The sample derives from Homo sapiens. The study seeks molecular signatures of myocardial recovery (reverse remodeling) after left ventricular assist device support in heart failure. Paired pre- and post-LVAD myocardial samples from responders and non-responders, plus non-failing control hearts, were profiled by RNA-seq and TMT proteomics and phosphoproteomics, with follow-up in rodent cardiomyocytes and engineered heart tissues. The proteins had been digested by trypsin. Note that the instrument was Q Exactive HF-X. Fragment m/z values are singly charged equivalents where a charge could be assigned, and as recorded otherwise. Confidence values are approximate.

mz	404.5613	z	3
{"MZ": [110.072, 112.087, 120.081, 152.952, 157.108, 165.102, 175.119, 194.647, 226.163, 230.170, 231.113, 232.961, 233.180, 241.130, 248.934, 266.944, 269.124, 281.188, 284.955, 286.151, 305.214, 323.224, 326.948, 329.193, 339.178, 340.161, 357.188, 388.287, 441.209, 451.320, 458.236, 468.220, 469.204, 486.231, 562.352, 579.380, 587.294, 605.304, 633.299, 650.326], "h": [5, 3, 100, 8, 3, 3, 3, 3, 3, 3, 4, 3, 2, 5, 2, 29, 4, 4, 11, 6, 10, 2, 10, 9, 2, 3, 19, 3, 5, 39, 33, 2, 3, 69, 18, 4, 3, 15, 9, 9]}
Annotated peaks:
451.32 y1
226.16 y1^2
579.38 y2
286.15 b2
357.19 b3
486.23 b4
633.30 b5
562.35 y2-NH3
269.12 b2-NH3
339.18 b3-H2O
340.16 b3-NH3
468.22 b4-H2O
469.20 b4-NH3
329.19 a3
458.24 a4
605.30 a5
112.09 R-NH3 immonium
120.08 F immonium
305.21 whole tag
Hits: {"REAEFQK[TMTpro]": "99%"}
Precursor error: -0.8 ppm | Share of listed intensity explained: 74% | Cleavages seen: 5 of 6 | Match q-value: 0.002 | Stretches of unproven order: R1-E2